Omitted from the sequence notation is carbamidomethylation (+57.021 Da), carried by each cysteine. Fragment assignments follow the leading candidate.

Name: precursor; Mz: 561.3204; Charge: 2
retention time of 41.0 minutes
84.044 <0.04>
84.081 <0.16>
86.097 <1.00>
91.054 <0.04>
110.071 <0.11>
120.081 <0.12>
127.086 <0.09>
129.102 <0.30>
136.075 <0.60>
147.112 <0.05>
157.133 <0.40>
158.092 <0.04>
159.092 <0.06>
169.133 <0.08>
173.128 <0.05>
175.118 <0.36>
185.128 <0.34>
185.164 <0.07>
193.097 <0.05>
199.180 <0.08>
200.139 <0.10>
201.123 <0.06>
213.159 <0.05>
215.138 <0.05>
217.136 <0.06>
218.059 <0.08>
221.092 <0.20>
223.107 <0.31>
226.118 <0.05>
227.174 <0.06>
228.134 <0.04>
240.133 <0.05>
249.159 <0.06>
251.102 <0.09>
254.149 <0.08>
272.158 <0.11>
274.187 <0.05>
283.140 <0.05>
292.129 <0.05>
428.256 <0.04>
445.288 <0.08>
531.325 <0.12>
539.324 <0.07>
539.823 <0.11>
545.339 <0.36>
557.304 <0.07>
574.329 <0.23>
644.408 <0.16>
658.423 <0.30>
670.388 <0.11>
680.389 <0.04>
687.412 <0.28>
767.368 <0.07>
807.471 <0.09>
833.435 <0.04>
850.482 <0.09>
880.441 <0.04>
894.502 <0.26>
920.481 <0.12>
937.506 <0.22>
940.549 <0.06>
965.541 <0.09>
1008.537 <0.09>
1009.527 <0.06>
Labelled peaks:
84.044  imm E-H2O
86.097  imm L/I
136.075  imm Y
157.133  a2+
158.092  y1-NH3+
175.118  y1+
185.128  b2+
223.107  int SY-CO
251.102  int SY
254.149  b3-H2O+
272.158  b3+
274.187  y2+
428.256  y3-NH3+
445.288  y3+
557.304  y4-NH3+
574.329  y4+
670.388  y5-NH3+
687.412  y5+
850.482  y6+
920.481  y7-NH3+
937.506  y7+
1008.537  y8+
Peptide call: LASYLEK[Carbamyl]VR
Reliability: 90%
Modified residues: carbamylation on K7
Precursor error: +1.9 ppm
Share of listed intensity explained: 54%
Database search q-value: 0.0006

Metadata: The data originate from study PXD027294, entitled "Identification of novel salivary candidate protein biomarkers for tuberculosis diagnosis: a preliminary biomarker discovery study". The sample under study is from Homo sapiens. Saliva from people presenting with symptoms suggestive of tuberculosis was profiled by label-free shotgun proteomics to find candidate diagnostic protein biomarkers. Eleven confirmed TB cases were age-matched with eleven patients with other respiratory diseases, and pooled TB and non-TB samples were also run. Conditions of this sample: material: saliva. For digestion, trypsin was used. Spectra were recorded on Q Exactive using HCD fragmentation.